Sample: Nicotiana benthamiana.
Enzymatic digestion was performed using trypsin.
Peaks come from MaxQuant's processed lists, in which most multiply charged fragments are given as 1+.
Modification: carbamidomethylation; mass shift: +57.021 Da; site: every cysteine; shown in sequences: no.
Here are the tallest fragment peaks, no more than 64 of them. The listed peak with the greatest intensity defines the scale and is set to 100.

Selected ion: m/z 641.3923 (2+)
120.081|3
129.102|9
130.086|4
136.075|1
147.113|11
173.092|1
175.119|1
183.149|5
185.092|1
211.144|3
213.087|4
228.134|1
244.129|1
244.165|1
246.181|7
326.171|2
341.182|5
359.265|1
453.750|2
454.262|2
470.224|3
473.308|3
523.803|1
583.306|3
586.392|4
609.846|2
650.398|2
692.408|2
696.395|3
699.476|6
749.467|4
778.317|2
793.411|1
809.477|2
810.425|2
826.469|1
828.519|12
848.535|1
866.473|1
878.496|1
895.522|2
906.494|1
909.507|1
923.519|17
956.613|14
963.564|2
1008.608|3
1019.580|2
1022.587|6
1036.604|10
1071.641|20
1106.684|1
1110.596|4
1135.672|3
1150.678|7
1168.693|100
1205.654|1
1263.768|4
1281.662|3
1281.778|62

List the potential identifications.
IPDKEILNIVK (confidence 99%)

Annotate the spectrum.
y1 = 147.113 | y2 = 246.181 | y3 = 359.265 | y4 = 473.308 | y5 = 586.392 | y6 = 699.476 | y7 = 828.519 | y8 = 956.613 | y9 = 1071.641 | y10 = 1168.693 | b2 = 211.144 | b3 = 326.171 | b4 = 454.262 | b5 = 583.306 | b6 = 696.395 | b7 = 809.477 | b8 = 923.519 | b9 = 1036.604 | b10 = 1135.672 | y1-18 = 129.102 | y1-17 = 130.086 | y10-18 = 1150.678 | b8-17 = 906.494 | b8-17^2+ = 453.750 | b9-17 = 1019.580 | a2 = 183.149 | a8 = 895.522 | a9 = 1008.608 | prec = 1281.778 | int PD-28 = 185.092 | int PD = 213.087 | int LN = 228.134 | int DK = 244.129 | int PDK = 341.182 | int PDKE = 470.224

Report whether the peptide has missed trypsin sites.
1 found, after K4.

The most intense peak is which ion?
The peak at m/z 1168.693 is the ion y10, which here means the last 10 residues (PDKEILNIVK), charge 1+.

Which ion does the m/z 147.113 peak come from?
The ion observed at m/z 147.113 is y1. It represents the last residue (K), charge 1+.

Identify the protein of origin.
S-adenosylmethionine synthase (LOC104223225, A0A1U7W6T8, Nicotiana sylvestris), residues 328 to 338; it is shared, with other genes numbering 2.